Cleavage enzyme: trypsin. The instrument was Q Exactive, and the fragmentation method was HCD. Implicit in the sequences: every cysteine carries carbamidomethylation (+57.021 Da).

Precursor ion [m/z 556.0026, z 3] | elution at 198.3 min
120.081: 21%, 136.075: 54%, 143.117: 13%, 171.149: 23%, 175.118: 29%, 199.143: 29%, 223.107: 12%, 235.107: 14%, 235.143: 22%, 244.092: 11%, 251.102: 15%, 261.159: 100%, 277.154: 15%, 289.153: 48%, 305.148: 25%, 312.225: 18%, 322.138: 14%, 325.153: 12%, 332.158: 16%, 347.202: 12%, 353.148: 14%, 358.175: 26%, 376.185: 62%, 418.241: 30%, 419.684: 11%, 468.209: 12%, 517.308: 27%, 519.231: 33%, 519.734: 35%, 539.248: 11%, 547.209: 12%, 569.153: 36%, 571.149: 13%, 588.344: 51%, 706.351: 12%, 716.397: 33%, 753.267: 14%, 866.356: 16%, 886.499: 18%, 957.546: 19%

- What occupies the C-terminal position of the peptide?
  That is arginine (R).

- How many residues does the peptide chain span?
  A total of 18 residues.

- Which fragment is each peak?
  588.344 = y6, 716.397 = y7, 418.241 = y4, 199.143 = b2, 175.118 = y1, 517.308 = y5, 171.149 = a2, 957.546 = y10, 886.499 = y9, 312.225 = b3, 347.202 = y3

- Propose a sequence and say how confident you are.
  VVILGAGVAGLQAVATAR
Estimated probability: 0.99